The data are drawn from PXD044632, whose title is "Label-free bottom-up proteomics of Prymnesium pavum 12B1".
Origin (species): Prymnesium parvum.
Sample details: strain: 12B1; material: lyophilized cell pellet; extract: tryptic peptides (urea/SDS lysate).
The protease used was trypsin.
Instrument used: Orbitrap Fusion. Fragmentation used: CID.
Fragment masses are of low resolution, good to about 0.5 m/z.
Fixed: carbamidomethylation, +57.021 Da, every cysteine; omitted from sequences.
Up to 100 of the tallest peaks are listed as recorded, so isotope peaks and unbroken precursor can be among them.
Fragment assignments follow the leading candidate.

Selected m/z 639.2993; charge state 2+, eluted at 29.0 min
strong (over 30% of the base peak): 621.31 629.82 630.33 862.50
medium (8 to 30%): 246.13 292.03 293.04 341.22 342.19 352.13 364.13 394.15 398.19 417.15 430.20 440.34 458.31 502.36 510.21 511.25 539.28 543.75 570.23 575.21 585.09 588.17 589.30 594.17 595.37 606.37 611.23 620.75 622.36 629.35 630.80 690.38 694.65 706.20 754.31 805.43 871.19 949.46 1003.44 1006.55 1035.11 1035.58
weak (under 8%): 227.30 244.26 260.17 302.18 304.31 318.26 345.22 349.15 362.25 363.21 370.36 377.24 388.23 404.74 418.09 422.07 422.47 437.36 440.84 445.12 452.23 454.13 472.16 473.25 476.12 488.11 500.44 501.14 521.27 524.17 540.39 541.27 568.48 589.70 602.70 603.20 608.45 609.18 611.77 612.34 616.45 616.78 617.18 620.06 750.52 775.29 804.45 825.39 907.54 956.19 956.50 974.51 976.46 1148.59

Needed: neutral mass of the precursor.
Result 1276.584 Da; calc: (m/z − 1.00728) × 2.

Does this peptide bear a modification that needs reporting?
None.

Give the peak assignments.
417.15 (y3); 589.30 (y5); 690.38 (y6); 805.43 (y7); 862.50 (y8); 949.46 (y9); 1006.55 (y10); 539.28 (y11^2+); 1148.59 (y12); 588.17 (b7); 974.51 (b11); 398.19 (b5-H2O); 570.23 (b7-H2O); 956.50 (b11-H2O); 388.23 (a5); 630.33 (parent-H2O^2+)

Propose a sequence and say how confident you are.
#1 EAAGSGDTTALER: 0.99

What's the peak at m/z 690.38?
Identity of m/z 690.38: y6 - the last 6 residues (TTALER), charge 1+.

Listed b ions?
b7 and b11.

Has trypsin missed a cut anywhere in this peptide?
There are none.